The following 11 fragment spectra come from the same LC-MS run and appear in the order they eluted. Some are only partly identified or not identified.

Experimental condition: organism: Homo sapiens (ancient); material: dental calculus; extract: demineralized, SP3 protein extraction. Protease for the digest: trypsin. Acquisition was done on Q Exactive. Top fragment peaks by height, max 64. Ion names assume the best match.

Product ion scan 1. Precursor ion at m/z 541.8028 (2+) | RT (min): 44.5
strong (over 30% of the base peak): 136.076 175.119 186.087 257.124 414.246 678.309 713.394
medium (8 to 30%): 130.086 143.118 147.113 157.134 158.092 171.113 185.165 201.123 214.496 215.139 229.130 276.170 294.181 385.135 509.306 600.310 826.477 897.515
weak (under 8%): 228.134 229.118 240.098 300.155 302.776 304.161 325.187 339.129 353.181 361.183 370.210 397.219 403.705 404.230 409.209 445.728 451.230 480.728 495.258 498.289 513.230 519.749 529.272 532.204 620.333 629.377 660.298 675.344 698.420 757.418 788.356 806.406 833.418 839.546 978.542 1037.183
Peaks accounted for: 175.119 is y1, 414.246 is y4, 529.272 is y5, 600.310 is y6, 713.394 is y7, 826.477 is y8, 897.515 is y9, 186.087 is b2, 257.124 is b3, 370.210 is b4, 397.219 is y4-17, 240.098 is b3-17, 353.181 is b4-17, 158.092 is a2, 229.130 is a3, 300.155 is int(LAD)
First choice: NAALLADPAAR (0.99)
Modifications: none

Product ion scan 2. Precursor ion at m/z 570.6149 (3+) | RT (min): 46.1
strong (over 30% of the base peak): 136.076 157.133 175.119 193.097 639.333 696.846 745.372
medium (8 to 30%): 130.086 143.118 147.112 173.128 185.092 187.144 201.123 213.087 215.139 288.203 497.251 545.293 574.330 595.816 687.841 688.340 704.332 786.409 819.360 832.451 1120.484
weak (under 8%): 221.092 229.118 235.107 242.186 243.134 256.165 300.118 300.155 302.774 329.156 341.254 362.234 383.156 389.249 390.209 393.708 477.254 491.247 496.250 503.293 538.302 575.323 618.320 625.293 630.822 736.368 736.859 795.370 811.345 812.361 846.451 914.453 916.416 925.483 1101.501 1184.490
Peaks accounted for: none made
First choice: unidentified

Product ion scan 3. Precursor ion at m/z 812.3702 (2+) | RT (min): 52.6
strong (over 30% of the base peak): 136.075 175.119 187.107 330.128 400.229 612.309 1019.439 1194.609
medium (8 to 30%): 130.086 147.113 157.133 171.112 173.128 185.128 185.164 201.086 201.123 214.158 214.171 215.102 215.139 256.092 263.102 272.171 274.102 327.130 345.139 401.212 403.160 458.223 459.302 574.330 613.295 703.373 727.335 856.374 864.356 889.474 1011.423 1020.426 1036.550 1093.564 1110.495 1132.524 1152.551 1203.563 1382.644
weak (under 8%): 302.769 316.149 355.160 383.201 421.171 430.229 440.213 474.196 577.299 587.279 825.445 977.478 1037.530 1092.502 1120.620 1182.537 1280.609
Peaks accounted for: 175.119 is y1, 400.229 is y3, 612.309 is y5, 727.335 is y6, 856.374 is y7, 1019.439 is y8, 1132.524 is y9, 1203.563 is y10, 263.102 is b2, 421.171 is b4, 383.201 is y3-17, 403.160 is b4-18, 474.196 is b5-18, 587.279 is b6-18, 256.092 is int(DGT-18), 274.102 is int(DGT), 345.139 is int(DGTA), 136.075 is imm Y
First choice: FDGTALYEDPDPQR (0.99)
Modifications: none

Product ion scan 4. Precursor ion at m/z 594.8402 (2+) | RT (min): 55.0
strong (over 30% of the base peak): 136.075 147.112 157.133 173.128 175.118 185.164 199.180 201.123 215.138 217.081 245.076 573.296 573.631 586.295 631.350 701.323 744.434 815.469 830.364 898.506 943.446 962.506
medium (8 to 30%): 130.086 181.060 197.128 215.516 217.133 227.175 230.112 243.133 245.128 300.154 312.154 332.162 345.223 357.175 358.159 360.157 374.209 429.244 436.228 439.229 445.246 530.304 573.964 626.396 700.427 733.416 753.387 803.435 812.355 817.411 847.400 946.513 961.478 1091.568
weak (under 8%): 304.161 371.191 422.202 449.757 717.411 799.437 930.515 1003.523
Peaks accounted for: 175.118 is y1, 345.223 is y3, 530.304 is y5, 631.350 is y6, 744.434 is y7, 815.469 is y8, 962.506 is y9, 227.175 is b2, 374.209 is b3, 445.246 is b4, 898.506 is y9-64, 199.180 is a2, 332.162 is int(LM[Oxidation]A)
First choice: LLM[Oxidation]ALTGQGIR (0.99)
Modifications: oxidation on M3

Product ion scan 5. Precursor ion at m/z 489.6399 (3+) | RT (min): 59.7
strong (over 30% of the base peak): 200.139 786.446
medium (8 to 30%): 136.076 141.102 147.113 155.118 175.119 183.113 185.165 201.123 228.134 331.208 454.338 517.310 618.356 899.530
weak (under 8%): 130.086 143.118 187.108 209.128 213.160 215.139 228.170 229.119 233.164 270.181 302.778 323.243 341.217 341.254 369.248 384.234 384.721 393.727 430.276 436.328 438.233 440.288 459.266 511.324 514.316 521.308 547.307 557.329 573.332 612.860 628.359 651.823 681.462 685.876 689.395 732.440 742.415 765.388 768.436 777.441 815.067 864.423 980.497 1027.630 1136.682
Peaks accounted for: 175.119 is y1, 331.208 is y3, 430.276 is y4, 517.310 is y5, 618.356 is y6, 689.395 is y7, 786.446 is y8, 393.727 is y8^2, 899.530 is y9, 1027.630 is y10, 514.316 is y10^2, 228.134 is b2, 341.217 is b3, 440.288 is b4, 681.462 is b6, 768.436 is y8-18, 384.721 is y8-18^2, 200.139 is a2, 185.165 is int(IV-28), 187.108 is int(SV), 213.160 is int(IV), 228.170 is int(VK), 341.254 is int(IVK), 454.338 is int(IIVK)
First choice: NIIVKIPATSVGVR (0.99)
Modifications: none

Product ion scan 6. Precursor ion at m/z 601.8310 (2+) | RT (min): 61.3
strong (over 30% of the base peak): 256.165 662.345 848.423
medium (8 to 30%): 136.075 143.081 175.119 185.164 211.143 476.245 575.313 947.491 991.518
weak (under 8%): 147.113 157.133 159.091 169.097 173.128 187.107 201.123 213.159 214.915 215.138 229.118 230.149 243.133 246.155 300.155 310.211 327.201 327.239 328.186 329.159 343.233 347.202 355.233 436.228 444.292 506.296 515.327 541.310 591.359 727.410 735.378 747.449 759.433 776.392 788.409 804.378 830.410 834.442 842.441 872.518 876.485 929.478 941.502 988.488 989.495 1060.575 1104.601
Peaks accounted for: 175.119 is y1, 246.155 is y2, 347.202 is y3, 476.245 is y4, 575.313 is y5, 662.345 is y6, 848.423 is y7, 947.491 is y8, 1060.575 is y9, 143.081 is b2, 256.165 is b3, 355.233 is b4, 541.310 is b5, 727.410 is b7, 830.410 is y7-18, 929.478 is y8-18, 327.239 is a4, 169.097 is int(SV-18), 185.164 is int(LV-28), 187.107 is int(SV), 201.123 is int(VE-28), 213.159 is int(LV), 229.118 is int(VE), 159.091 is imm W
First choice: AALVWSVETAR (0.99)
Modifications: none

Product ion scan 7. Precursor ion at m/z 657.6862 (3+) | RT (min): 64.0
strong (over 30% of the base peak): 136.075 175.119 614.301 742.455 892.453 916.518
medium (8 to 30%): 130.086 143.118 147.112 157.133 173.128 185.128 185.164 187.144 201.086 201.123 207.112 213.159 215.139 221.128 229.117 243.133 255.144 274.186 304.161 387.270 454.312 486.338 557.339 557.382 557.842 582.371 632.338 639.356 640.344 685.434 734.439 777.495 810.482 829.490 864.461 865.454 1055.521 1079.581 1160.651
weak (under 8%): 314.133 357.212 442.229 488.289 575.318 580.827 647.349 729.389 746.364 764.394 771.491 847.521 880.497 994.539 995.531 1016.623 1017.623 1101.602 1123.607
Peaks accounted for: 175.119 is y1, 274.186 is y2, 387.270 is y3, 486.338 is y4, 685.434 is y6, 742.455 is y7, 829.490 is y8, 916.518 is y9, 1079.581 is y10, 357.212 is b3, 575.318 is b5, 632.338 is b6, 729.389 is b7, 892.453 is b8, 1055.521 is b9, 864.461 is a8, 185.164 is int(VL-28), 201.123 is int(ID-28), 213.159 is int(VL), 229.117 is int(ID), 136.075 is imm Y
First choice: KIDFAGPYYSSGQAVLVR (0.99)
Modifications: none

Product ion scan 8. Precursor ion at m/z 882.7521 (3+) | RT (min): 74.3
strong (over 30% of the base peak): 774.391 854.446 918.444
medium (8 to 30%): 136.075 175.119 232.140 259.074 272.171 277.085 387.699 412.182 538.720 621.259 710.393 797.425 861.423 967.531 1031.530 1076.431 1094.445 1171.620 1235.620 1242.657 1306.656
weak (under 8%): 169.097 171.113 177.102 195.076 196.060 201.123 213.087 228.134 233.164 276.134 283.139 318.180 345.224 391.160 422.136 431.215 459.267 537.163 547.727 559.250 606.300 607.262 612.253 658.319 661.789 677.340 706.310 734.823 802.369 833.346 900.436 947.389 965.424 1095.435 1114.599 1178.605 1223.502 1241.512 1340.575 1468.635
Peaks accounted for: 175.119 is y1, 232.140 is y2, 345.224 is y3, 459.267 is y4, 606.300 is y5, 677.340 is y6, 774.391 is y7, 387.699 is y7^2, 861.423 is y8, 431.215 is y8^2, 918.444 is y9, 1031.530 is y10, 1178.605 is y11, 1235.620 is y12, 1306.656 is y13, 277.085 is b2, 1094.445 is b9, 547.727 is b9^2, 1241.512 is b10, 621.259 is b10^2, 1340.575 is b11, 706.310 is b12^2, 1468.635 is b13, 734.823 is b13^2, 710.393 is y7-64, 797.425 is y8-64, 854.446 is y9-64, 900.436 is y9-18, 967.531 is y10-64, 1114.599 is y11-64, 1171.620 is y12-64, 1242.657 is y13-64, 213.087 is b2-64, 259.074 is b2-18, 422.136 is b3-18, 537.163 is b4-18, 833.346 is b7-18, 947.389 is b8-18, 1076.431 is b9-18, 538.720 is b9-18^2, 1223.502 is b10-18, 612.253 is b10-18^2, 661.789 is b11-18^2, 169.097 is int(PA), 171.113 is int(VA), 228.134 is int(NL), 276.134 is int(AGF), 283.139 is int(PAN), 318.180 is int(FVA), 391.160 is int(NEF), 412.182 is int(PANE), 559.250 is int(PANEF), 658.319 is int(PANEFV), 136.075 is imm Y
First choice: EM[Oxidation]YDKPANEFVAGFIGSPAM[Oxidation]NLGR (0.99)
Modifications: oxidation on M2 and oxidation on M20

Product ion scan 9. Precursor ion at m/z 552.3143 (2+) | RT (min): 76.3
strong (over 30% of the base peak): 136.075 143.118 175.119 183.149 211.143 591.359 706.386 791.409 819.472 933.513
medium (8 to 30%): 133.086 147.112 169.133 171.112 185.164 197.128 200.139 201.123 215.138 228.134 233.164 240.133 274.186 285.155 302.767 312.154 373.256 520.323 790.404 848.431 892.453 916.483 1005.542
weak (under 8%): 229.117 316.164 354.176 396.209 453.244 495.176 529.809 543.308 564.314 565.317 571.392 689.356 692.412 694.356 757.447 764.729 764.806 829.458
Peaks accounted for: 175.119 is y1, 274.186 is y2, 373.256 is y3, 520.323 is y4, 591.359 is y5, 706.386 is y6, 819.472 is y7, 933.513 is y8, 171.112 is b2, 285.155 is b3, 689.356 is y6-17, 916.483 is y8-17, 143.118 is a2, 543.308 is prec-18^2, 200.139 is int(LN-28), 201.123 is int(LD-28), 228.134 is int(LN), 229.117 is int(LD)
First choice: GLNLDAFVVR (0.99)
Modifications: none

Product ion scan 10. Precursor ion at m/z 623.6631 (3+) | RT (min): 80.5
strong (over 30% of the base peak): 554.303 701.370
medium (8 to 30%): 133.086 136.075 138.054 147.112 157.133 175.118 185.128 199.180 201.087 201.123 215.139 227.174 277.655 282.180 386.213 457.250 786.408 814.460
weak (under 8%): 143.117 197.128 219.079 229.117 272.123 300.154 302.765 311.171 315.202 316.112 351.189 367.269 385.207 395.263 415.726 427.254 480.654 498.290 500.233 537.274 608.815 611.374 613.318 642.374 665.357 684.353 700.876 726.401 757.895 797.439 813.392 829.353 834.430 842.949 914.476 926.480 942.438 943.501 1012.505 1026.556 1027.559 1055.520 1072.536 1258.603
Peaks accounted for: 175.118 is y1, 386.213 is y4, 457.250 is y5, 554.303 is y6, 277.655 is y6^2, 701.370 is y7, 351.189 is y7^2, 814.460 is y8, 943.501 is y9, 1072.536 is y10, 1258.603 is y12, 227.174 is b2, 427.254 is b4, 498.290 is b5, 611.374 is b6, 726.401 is b7, 797.439 is b8, 926.480 is b9, 1055.520 is b10, 537.274 is y6-17, 813.392 is y16-17^2, 199.180 is a2, 157.133 is int(IA-28), 185.128 is int(IA), 201.087 is int(AE), 201.123 is int(LD-28), 229.117 is int(LD), 272.123 is int(AEA), 300.154 is int(ALD), 316.112 is int(DAE), 385.207 is int(IAEA)
First choice: LIAEALDAEEIFPAGPGR (0.99)
Modifications: none

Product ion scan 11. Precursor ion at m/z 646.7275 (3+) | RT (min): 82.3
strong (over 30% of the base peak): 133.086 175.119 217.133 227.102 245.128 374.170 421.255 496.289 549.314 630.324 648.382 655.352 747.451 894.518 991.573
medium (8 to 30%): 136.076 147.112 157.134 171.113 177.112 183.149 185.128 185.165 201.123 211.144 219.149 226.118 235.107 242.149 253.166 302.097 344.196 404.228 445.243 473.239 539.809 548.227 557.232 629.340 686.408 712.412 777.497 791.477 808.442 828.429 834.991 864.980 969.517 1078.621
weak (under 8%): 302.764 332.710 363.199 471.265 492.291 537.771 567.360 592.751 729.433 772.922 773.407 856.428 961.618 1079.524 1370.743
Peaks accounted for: 175.119 is y1, 363.199 is y3, 729.433 is y6, 686.408 is y12^2, 791.477 is y14^2, 834.991 is y15^2, 567.360 is b5, 332.710 is b6^2, 777.497 is b7, 961.618 is b9, 712.412 is y6-17, 253.166 is b2-17
First choice: LRSPLPLLAFTPLRSTR (0.90)
Modifications: none